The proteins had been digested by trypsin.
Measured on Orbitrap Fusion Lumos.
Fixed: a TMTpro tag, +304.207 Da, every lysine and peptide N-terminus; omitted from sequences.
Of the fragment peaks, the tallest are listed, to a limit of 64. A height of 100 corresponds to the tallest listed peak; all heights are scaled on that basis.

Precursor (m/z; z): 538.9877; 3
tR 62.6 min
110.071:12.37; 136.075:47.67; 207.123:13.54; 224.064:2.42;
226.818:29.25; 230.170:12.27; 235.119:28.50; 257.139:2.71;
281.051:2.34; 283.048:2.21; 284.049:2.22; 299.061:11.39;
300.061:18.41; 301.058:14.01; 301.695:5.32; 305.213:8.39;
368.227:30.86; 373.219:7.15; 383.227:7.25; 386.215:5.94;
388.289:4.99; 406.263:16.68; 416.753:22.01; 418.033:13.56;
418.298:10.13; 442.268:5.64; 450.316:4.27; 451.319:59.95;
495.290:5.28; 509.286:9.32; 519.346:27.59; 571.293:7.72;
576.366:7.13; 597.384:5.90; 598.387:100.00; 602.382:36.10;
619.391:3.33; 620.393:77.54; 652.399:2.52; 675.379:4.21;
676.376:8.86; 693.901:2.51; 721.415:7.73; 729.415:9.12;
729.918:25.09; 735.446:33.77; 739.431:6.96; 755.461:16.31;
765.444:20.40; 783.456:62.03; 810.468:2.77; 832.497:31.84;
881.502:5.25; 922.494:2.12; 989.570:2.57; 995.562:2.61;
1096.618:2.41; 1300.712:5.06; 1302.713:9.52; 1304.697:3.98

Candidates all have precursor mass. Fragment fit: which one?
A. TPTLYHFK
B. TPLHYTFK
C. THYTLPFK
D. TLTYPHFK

Which one? D, TLTYPHFK. Matched b and y ions: 6 for A, 4 for B, 4 for C and 13 for D.

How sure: very strong, 99%
Annotation: [(110.071, "imm H"), (136.075, "imm Y"), (207.123, "PH-28 internal"), (235.119, "PH internal"), (305.213, "tag ion"), (368.227, "y3^2+"), (406.263, "b1"), (416.753, "y4^2+"), (451.319, "y1"), (509.286, "b6^2+"), (519.346, "b2"), (598.387, "y2"), (602.382, "b3-18"), (620.393, "b3"), (735.446, "y3"), (755.461, "a4"), (765.444, "b4-18"), (783.456, "b4"), (832.497, "y4"), (995.562, "y5"), (1096.618, "y6")]
Likely interfering peptide: IFSSAAYNAGPGR, 3+, precursor 538.96. Ions: y4 386.215, y6 571.293, b3 652.399, b4 739.431, b5 810.468, b6 881.502